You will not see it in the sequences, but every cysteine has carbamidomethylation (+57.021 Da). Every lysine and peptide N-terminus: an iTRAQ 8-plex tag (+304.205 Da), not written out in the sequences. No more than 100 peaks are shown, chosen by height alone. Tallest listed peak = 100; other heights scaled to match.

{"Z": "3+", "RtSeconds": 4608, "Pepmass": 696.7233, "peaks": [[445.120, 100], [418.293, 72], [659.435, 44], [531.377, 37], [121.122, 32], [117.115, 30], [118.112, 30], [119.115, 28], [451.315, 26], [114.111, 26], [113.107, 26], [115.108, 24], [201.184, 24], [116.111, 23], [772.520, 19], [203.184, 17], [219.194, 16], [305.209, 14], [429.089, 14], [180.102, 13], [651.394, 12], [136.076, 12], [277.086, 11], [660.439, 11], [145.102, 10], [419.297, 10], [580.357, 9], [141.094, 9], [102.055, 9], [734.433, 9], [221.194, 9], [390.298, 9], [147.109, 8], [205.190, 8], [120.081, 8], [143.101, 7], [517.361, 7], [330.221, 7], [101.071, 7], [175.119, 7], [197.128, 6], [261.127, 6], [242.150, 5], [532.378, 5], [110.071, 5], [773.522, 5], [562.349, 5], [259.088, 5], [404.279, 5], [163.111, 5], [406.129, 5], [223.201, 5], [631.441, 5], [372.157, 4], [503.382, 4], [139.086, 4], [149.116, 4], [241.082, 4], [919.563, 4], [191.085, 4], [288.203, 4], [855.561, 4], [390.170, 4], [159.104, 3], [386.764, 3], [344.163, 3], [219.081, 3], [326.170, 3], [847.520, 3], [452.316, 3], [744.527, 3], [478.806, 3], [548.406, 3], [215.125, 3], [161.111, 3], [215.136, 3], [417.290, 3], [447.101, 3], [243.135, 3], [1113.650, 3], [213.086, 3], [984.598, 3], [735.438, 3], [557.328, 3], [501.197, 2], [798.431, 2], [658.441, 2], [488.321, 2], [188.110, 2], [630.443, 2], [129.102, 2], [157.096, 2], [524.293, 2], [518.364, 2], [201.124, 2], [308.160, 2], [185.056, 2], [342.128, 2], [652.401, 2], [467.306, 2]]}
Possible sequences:
1. LIQLM[+15.9949]EEIM[+15.9949]AEK (confident)
Mods: oxidation on M5 and oxidation on M9 | Molecular formula: C77[13C]14H158N20[15N]2O28S2 | Precursor error: +0.6 ppm | Bond coverage: 8 of 11 | Source protein: RNA helicase (Ddx17, A6HSS3) | Position in protein: 327-338 | Stretches of unproven order: M5-I8
What each peak is: {"101.071": "imm. Q", "102.055": "imm. E", "113.107": "tag reporter", "114.111": "tag reporter", "115.108": "tag reporter", "116.111": "tag reporter", "117.115": "tag reporter", "118.112": "tag reporter", "119.115": "tag reporter", "121.122": "tag reporter", "305.209": "intact tag", "372.157": "internal LM[+15.9949]E-H2O", "390.170": "internal LM[+15.9949]E", "390.298": "a1", "406.129": "internal M[+15.9949]EE", "418.293": "b1", "419.297": "b1 isotope", "451.315": "y1", "452.316": "y1 isotope", "503.382": "a2", "531.377": "b2", "532.378": "b2 isotope", "562.349": "y2-H2O", "580.357": "y2", "631.441": "a3", "651.394": "y3", "652.401": "y3 isotope", "659.435": "b3", "660.439": "b3 isotope", "734.433": "y4-CH4SO", "735.438": "y4-CH4SO isotope", "744.527": "a4", "772.520": "b4", "773.522": "b4 isotope", "798.431": "y4", "847.520": "y5-CH4SO", "855.561": "b5-CH4SO", "984.598": "b6-CH4SO", "1113.650": "b7-CH4SO"}

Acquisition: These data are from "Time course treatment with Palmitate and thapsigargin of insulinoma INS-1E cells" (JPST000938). The sample material stems from Rattus rattus. The peptides come from proteins digested with trypsin. Spectra from LTQ Orbitrap Velos, fragmentation method HCD.